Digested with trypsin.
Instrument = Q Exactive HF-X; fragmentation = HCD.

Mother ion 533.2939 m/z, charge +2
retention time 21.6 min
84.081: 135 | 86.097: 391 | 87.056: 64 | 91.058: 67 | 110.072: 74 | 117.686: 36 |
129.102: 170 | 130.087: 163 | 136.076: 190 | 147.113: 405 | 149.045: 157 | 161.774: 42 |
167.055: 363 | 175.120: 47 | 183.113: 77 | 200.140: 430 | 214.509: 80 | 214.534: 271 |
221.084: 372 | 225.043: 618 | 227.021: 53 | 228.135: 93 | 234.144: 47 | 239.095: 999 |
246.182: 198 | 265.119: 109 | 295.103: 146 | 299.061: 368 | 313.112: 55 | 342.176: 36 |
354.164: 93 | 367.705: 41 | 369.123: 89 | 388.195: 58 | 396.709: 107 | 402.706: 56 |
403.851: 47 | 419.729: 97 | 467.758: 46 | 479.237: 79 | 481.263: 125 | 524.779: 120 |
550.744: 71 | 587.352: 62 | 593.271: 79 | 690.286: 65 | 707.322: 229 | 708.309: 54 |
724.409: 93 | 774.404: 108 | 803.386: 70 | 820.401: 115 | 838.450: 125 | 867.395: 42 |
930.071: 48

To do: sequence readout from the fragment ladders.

Charge 2+ and m/z 533.2939 put the neutral mass of the precursor at 1064.573 Da.

Start at 19.018 (water plus a proton) and follow the y series from the C-terminus:
y1 147.113: +128.095 = K
y2 246.182: +99.069 = V
y? 587.352: +341.170 = a gap, not read here
y? 724.409: +137.057 = H
y? 838.450: +114.041 = N
Step from the last y ion to MH+: 227.13 = perhaps A + R, or L/I + N, or Q + V (order unknown)

Series: b; read from: N-terminus; start: a proton (1.007):
b2 228.135: +227.128 = perhaps A + R, or L/I + N, or Q + V (order unknown)
b3 342.176: +114.041 = N
b4 479.237: +137.061 = H
b5 593.271: +114.034 = N
b6 707.322: +114.051 = N
b7 820.401: +113.079 = L/I
Last b ion to MH+ minus water: 227.17 = perhaps K + V (order unknown)

What the steps support is <gap 227.128>NHNNLVK; they leave the rest open. Mass does not tell L from I, so L stands for either.

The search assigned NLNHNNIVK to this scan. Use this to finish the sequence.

The gap of 227.128 is NL, calculated 227.127.
The peptide's calculated mass is 1064.573 Da.

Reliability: 99%
Fragment ions: 84.081 imm K-NH3, 86.097 imm L/I, 87.056 a1, 110.072 imm H, 129.102 y1-H2O, 130.087 y1-NH3, 147.113 y1, 200.140 a2, 228.135 b2, 246.182 y2, 342.176 b3, 354.164 b6²⁺, 419.729 y7²⁺, 467.758 y8-NH3²⁺, 479.237 b4, 524.779 precursor-NH3²⁺, 587.352 y5, 593.271 b5, 690.286 b6-NH3, 707.322 b6, 724.409 y6, 803.386 b7-NH3, 820.401 b7, 838.450 y7